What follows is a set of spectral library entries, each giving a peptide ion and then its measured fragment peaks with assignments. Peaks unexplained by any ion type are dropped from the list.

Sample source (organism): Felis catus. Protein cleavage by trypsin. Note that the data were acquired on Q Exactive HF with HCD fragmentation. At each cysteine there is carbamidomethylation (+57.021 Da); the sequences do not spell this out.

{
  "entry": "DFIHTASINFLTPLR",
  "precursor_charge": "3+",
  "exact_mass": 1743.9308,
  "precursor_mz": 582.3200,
  "m_z": [120.0811,158.0922,171.1126,173.1288,175.1192,183.1493,193.1318,197.1291,199.1084,201.1235,211.1446,215.1383,228.1334,234.1237,235.1073,239.1142,251.1504,262.1191,263.1025,271.1752,288.2035,352.1999,368.2298,385.2560,469.2813,485.2537,486.3043,513.2465,596.2847,599.3882,614.2942,667.3210,685.3307,746.4570,754.3516,772.3633,860.5018,867.4378,885.4468,981.4883,999.4908,1146.5654],
  "i": [100,5,4,7,38,10,9,3,3,5,7,4,4,11,16,9,8,4,8,4,5,3,19,44,4,5,76,14,6,43,14,13,12,19,24,20,9,12,3,3,15,3],
  "ion": ["imm F","y1-NH3","internal TP-CO","internal SI-CO","y1","internal PL-CO","y3^2","internal LT-H2O","internal TP","internal SI","internal PL","internal LT","internal IN","internal NF-CO","a2","internal HT","internal IH","internal NF","b2","y2-NH3","y2","internal IHT","y3-NH3","y3","y4-NH3","a4","y4","b4","b5-H2O","y5","b5","b6-H2O","b6","y6","b7-H2O","b7","y7","b8-H2O","b8","b9-H2O","b9","b10"]
}
Confidence in the match: high, 99%

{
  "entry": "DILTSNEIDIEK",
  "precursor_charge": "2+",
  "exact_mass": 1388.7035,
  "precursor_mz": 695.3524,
  "m_z": [102.0554,129.1024,130.0865,147.1129,187.1445,197.1284,201.1235,202.0825,215.1388,229.1184,243.1352,244.0927,258.1453,276.1568,331.1251,342.2042,357.1774,389.2396,432.1741,472.2035,504.2671,617.3547,746.3907,860.4351,947.4683,1048.5211,1161.5895],
  "i": [10,20,8,12,9,6,100,3,10,50,3,6,8,7,6,5,4,9,5,3,15,7,4,5,12,14,4],
  "ion": ["imm E","y1-H2O","y1-NH3","y1","internal LT-CO","internal LT-H2O","a2","internal SN","internal LT","b2","internal EI","internal NE","y2-H2O","y2","internal SNE","b3","internal NEI","y3","internal TSNE","internal NEID","y4","y5","y6","y7","y8","y9","y10"]
}
Confidence in the match: high, 99%